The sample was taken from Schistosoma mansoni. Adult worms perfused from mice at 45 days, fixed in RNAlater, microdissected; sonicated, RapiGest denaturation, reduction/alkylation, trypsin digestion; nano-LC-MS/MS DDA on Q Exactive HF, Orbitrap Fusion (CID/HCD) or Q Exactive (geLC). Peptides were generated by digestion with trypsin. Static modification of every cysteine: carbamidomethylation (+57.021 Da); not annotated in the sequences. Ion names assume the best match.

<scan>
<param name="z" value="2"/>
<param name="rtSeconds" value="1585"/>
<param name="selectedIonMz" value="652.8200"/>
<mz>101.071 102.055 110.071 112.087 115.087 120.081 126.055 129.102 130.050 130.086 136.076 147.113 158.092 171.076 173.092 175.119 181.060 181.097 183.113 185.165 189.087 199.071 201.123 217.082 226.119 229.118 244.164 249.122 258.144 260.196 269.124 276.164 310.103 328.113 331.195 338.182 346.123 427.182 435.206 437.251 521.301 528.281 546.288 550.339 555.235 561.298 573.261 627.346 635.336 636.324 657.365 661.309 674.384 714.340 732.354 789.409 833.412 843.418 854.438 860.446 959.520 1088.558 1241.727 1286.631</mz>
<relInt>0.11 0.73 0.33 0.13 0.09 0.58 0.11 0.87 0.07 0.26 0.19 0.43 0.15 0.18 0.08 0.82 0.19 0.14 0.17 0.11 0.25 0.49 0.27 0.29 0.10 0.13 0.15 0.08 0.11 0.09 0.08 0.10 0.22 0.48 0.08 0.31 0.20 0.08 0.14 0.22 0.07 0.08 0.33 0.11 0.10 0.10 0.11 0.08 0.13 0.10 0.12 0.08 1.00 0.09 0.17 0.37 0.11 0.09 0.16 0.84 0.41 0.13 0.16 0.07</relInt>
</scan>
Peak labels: 102.055: a1, 112.087: R-NH3 immonium, 129.102: y1-H2O, 130.086: y1-NH3, 147.113: y1, 189.087: a2, 199.071: b2-H2O, 201.123: int. EV-CO, 217.082: b2, 229.118: int. EV, 258.144: y2-H2O, 328.113: b3-H2O, 346.123: b3, 427.182: b4-H2O, 561.298: y4, 674.384: y5, 789.409: y6, 843.418: y7-NH3, 860.446: y7, 959.520: y8, 1088.558: y9
Interpretation: ESEVADLREEK [0.99]
Modifications: none; Formula: C53H89N15O23; Mass error: -0.1 ppm; Bonds covered: 7 of 10; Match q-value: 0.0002; Measured neutral mass: 1303.625 Da; Order not shown by the fragments: E1-S2, R8-E10